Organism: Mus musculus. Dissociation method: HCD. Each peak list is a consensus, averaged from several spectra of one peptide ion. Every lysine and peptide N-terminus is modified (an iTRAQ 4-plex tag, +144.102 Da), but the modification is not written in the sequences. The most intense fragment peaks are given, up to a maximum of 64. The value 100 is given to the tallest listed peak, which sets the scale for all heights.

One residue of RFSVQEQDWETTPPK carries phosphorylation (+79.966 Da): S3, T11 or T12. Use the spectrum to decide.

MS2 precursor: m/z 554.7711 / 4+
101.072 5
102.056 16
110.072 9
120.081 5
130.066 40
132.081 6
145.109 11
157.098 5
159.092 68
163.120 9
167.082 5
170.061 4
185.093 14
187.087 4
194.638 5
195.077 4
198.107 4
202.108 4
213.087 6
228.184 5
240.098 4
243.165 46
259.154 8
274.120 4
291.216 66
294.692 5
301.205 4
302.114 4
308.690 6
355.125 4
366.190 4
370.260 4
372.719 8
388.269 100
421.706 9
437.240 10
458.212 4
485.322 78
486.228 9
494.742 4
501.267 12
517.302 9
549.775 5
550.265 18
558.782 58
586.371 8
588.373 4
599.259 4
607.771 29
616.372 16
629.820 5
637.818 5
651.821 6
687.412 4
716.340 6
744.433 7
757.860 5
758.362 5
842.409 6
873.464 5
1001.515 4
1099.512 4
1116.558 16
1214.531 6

S3 fits b5++ at 421.706, b6++ at 486.228 and b8++ at 607.771; the alternative, T11, fails to. b5++ at 421.706, b6++ at 486.228 and b8++ at 607.771: consistent with S3, not with T12. The position is S3, as in RFS(ph)VQEQDWETTPPK.

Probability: 99%
Ions assigned:
101.072 imm. Q
102.056 imm. E
120.081 imm. F
145.109 cleaved tag
159.092 imm. W
194.638 y2++
243.165 y3++
259.154 b3-H3PO4++
274.120 internal DW-CO
291.216 y1
302.114 internal DW
308.690 b4-H3PO4++
370.260 y2-H2O
372.719 b5-H3PO4++
388.269 y2
421.706 b5++
437.240 b6-H3PO4++
485.322 y3
486.228 b6++
501.267 b7-H3PO4++
517.302 b3-H3PO4
550.265 b7++
558.782 b8-H3PO4++
586.371 y4
599.259 b8-NH3++
607.771 b8++
616.372 b4-H3PO4
651.821 b9-H3PO4++
687.412 y5
716.340 b10-H3PO4++
744.433 b5-H3PO4
842.409 b5
873.464 b6-H3PO4
1099.512 b7
1116.558 b8-H3PO4
1214.531 b8